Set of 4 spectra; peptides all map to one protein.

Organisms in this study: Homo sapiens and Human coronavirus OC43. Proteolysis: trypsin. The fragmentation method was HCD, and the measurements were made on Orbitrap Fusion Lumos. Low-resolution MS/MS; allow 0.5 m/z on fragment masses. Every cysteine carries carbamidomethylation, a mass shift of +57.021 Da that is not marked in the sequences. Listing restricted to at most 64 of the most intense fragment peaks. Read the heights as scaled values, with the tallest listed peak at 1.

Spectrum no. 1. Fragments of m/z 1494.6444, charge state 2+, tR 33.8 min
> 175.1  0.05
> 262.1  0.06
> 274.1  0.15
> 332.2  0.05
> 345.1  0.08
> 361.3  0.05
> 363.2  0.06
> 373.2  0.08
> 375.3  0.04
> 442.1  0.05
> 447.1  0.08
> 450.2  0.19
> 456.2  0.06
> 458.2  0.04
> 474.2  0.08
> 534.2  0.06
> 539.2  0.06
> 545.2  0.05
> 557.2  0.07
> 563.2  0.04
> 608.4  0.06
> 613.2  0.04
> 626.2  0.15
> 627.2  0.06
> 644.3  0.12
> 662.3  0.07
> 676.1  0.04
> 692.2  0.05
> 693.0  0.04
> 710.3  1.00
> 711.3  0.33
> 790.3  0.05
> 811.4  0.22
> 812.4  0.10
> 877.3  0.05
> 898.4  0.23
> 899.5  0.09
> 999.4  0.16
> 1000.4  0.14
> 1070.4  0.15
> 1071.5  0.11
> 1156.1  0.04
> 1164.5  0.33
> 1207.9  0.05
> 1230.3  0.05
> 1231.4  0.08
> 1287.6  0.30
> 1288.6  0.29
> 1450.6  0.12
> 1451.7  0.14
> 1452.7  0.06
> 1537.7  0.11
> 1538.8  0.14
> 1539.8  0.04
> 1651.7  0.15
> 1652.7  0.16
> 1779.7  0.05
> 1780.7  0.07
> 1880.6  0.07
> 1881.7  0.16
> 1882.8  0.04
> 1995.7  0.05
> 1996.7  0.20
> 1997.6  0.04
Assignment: SADVTTSPYADTQNSYGCATSTPYSTSR (0.99)
Fragment annotation: y6 at 710.3, y6 13C at 711.3, y21^2 at 1164.5, y12 at 1287.6, y12 13C at 1288.6, y8 at 898.4, y7 at 811.4, y4 at 450.2, y15 13C at 1652.7, y9 at 999.4, b3 at 274.1, y10 at 1070.4, y15 at 1651.7, b15 at 1538.8, b14 at 1451.7, y13 at 1450.6, b7-H2O at 644.3, y14 at 1537.7, y10 13C at 1071.5, y7 13C at 812.4, y8 13C at 899.5, b5 at 474.2, b4 at 373.2, b6-H2O at 557.2, b7 at 662.3, y2 at 262.1, b5-H2O at 456.2, y3 at 363.2, b14 13C at 1452.7, y16 at 1779.7, y11 at 1230.3, y22^2 at 1207.9, y18 at 1995.7, y1 at 175.1, b15 13C at 1539.8, y5 at 613.2

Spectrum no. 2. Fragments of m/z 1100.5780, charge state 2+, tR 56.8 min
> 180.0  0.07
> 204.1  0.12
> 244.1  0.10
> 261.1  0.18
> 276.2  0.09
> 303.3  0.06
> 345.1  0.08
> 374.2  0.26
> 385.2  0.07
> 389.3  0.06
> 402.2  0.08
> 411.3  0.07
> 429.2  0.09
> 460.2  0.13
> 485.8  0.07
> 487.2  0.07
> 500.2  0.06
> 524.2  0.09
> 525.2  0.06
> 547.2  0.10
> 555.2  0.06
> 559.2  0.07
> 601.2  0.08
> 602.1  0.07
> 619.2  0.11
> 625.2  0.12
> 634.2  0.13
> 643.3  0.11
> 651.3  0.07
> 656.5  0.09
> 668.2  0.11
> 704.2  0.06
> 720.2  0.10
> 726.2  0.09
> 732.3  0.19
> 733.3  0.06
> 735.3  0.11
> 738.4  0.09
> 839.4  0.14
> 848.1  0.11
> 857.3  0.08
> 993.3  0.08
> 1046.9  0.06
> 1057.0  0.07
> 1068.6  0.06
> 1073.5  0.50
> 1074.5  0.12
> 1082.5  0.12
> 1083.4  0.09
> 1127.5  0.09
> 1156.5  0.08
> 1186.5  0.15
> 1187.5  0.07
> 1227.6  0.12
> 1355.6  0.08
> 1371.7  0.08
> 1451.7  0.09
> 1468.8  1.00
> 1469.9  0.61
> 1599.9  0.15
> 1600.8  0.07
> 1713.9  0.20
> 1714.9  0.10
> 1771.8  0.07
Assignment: LM(ox)LLNMPGQLPQTLSSPSTR (0.99)
Fragment annotation: y14 at 1468.8, y14 13C at 1469.9, y10 at 1073.5, b3 at 374.2, y16 at 1713.9, b6 at 732.3, b2 at 261.1, y11 at 1186.5, y15 at 1599.9, y4 at 460.2, y6 at 634.2, y10 13C at 1074.5, y14^2 at 735.3, y5 at 547.2, y16 13C at 1714.9, y14-NH3 at 1451.7, b10 at 1127.5, y2 at 276.2, y3-H2O at 345.1, b5 at 601.2, y13 at 1371.7, y16^2 at 857.3, y11 13C at 1187.5, b4 at 487.2, y15 13C at 1600.8, a6 at 704.2, b6 13C at 733.3

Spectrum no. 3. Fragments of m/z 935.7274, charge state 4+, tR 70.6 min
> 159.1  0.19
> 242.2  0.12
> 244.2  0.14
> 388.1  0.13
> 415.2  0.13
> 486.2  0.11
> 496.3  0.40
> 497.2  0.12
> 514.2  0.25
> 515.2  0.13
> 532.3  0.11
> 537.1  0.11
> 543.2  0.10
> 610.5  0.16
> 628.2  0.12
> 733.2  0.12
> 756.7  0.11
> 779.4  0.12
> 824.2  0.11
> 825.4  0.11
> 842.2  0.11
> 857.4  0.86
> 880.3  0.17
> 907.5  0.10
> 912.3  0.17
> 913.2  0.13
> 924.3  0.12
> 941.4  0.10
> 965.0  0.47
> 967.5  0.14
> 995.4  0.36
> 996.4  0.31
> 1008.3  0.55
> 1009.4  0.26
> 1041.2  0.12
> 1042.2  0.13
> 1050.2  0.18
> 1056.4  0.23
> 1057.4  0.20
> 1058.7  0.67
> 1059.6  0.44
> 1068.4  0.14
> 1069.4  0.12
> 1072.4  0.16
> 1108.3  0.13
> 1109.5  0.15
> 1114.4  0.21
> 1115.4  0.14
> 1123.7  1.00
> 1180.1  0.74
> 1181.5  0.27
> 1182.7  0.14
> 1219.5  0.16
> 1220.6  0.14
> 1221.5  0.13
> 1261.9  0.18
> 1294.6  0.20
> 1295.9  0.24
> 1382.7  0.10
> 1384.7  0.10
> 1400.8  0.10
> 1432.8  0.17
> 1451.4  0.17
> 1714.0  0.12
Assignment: GPM(ox)LVNTLVDYYLETSSQPALHILTTLQEPHDK (0.99)
Fragment annotation: y15^2 at 857.4, y19^2 at 1058.7, y18^2 at 1008.3, y4 at 496.3, y10 at 1181.5, b5 at 514.2, b10 at 1056.4, y11 at 1294.6, b11 at 1219.5, y29^3 at 1109.5, y10 13C at 1182.7, y9 at 1068.4, b11 13C at 1220.6, y8 at 967.5, b4 at 415.2, y4 13C at 497.2, y9 13C at 1069.4, b6 at 628.2, a5 at 486.2, b8 at 842.2, b12 at 1382.7, b9 at 941.4

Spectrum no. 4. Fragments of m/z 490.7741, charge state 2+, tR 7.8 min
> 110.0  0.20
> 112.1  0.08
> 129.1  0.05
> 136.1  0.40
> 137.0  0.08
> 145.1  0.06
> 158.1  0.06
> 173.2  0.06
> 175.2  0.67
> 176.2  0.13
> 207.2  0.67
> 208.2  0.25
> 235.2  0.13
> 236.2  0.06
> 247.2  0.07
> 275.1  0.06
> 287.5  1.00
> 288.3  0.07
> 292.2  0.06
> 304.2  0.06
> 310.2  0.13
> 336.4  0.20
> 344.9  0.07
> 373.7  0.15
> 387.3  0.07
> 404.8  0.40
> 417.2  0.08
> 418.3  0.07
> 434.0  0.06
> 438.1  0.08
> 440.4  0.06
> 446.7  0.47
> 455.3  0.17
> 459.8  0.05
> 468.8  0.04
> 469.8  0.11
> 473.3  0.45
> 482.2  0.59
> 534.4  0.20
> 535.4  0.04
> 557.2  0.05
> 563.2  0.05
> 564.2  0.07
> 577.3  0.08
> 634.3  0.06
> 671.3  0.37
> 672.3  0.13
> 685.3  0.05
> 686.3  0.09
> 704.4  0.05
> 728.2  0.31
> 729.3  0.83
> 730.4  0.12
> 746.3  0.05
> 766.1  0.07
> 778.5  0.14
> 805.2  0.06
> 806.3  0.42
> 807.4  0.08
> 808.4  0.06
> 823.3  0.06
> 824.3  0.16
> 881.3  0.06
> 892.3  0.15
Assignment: TAHHFVIR (0.99)
Fragment annotation: y1 at 175.2, parent-H2O^2 at 482.2, b7 at 806.3, y6^2 at 404.8, y5 at 671.3, y4 at 534.4, y5^2 at 336.4, imm H at 110.0, a7 at 778.5, y5 13C at 672.3, b3 at 310.2, b7 13C at 807.4, y3 at 387.3, b3-H2O at 292.2, a2 at 145.1, b2 at 173.2, y1-NH3 at 158.1, y4 13C at 535.4

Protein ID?
Hamartin (TSC1, Q92574, Homo sapiens).

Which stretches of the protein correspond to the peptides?
GPMLVNTLVDYYLETSSQPALHILTTLQEPHDK (38-70), SADVTTSPYADTQNSYGCATSTPYSTSR (289-316), LMLLNMPGQLPQTLSSPSTR (317-336), TAHHFVIR (615-622).

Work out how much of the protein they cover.
89 of the 1164 residues, or 8%.